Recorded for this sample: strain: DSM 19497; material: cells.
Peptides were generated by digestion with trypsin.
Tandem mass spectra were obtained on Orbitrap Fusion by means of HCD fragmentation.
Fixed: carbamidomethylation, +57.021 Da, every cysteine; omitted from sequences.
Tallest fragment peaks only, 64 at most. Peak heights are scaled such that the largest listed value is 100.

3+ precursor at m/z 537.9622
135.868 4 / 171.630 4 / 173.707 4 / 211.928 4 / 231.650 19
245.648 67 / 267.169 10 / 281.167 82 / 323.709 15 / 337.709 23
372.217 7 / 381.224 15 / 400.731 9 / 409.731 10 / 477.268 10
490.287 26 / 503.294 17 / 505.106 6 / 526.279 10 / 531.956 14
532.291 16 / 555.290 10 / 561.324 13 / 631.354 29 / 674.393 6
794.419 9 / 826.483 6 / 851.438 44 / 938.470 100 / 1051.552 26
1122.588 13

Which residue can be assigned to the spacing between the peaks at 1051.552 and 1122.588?
The two peaks differ by 71.036; this matches alanine (A), residue mass 71.037.

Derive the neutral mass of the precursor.
1610.865 Da. Working: subtract the proton mass 1.00728 from the m/z, then multiply by 3.

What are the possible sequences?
{"RVPHALSGYQQSLR": 0.99}

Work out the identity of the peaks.
938.47 = y8 | 281.17 = b5^2+ | 245.65 = b4^2+ | 851.44 = y7 | 631.35 = y5 | 490.29 = b4 | 1051.55 = y9 | 337.71 = b6^2+ | 503.29 = y4 | 532.29 = precursor-17^3+ | 381.22 = b7^2+ | 531.96 = precursor-18^3+ | 1122.59 = y10 | 561.32 = b5 | 409.73 = b8^2+ | 555.29 = b10^2+ | 526.28 = y9^2+ | 400.73 = b8-18^2+ | 794.42 = y6 | 372.22 = b7-18^2+

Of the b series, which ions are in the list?
b4, b5, b6, b7, b8 and b10.